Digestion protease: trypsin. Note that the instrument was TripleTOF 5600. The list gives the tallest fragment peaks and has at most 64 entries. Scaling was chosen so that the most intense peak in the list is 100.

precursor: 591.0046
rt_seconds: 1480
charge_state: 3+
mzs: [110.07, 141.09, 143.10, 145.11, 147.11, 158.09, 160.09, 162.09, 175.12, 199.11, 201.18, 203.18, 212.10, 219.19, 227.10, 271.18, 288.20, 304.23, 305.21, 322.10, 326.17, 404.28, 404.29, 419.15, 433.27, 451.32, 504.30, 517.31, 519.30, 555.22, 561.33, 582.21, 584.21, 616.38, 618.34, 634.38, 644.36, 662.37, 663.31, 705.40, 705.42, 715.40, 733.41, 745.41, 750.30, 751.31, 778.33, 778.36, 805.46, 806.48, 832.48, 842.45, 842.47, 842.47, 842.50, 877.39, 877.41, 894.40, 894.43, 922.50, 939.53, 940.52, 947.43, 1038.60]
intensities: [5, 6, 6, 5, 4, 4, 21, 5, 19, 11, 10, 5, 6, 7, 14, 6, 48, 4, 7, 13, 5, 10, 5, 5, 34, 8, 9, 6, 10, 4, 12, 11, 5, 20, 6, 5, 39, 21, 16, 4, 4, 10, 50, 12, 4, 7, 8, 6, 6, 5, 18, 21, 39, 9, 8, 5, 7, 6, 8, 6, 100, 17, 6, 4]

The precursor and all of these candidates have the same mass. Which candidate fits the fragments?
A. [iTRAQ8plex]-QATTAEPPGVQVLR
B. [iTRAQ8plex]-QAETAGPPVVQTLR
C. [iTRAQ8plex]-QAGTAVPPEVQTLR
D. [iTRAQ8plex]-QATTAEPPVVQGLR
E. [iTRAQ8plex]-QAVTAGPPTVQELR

C
The b and y ions that match come to 4 for A, 7 for B, 14 for C, 4 for D and 8 for E.

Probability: 0.99
Interpreted peaks: 175.12 [y1], 288.20 [y2], 517.31 [y4], 616.38 [y5], 745.41 [y6], 842.47 [y7], 939.53 [y8], 1038.60 [y9], 433.27 [b1], 504.30 [b2], 561.33 [b3], 662.37 [b4], 733.41 [b5], 832.48 [b6], 158.09 [y1-NH3], 271.18 [y2-NH3], 922.50 [y8-NH3], 644.36 [b4-H2O], 715.40 [b5-H2O], 199.11 [int. PE-CO], 227.10 [int. PE], 326.17 [int. PEV]